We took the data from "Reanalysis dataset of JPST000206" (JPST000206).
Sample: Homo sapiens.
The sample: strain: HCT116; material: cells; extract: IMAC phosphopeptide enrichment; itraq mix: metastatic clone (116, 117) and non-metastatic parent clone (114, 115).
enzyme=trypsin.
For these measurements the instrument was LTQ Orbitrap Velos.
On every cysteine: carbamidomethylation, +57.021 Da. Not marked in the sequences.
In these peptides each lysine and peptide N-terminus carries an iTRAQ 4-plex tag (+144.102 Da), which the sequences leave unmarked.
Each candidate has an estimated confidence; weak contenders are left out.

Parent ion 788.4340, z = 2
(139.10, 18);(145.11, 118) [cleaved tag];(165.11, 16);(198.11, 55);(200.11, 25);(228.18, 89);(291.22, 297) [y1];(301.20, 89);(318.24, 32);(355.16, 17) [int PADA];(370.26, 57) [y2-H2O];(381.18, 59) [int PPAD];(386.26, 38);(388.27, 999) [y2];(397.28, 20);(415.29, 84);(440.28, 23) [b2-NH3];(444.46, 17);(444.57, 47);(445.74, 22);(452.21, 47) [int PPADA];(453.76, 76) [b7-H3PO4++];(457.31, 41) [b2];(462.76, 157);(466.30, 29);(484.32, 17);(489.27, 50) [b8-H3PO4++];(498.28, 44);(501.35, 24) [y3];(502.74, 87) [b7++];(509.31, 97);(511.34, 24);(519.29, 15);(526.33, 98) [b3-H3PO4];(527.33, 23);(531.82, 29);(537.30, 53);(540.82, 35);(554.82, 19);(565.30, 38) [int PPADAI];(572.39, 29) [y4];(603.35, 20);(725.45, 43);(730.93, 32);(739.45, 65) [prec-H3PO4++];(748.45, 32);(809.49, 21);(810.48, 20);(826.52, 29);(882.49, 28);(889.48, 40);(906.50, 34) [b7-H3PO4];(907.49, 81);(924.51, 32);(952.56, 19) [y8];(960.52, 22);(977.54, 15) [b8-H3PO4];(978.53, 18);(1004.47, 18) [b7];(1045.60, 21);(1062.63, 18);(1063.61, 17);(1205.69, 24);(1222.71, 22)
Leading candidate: RRS(ph)PPADAIPK, confident
Modified residues: phosphorylation on S3
Monoisotopic mass: 1574.8538 Da
Explained intensity: 58%
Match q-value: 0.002
Protein's organism: Homo sapiens
Observed mass: 1574.853 Da
Residues the ladder does not order: R1-R2, P4-D7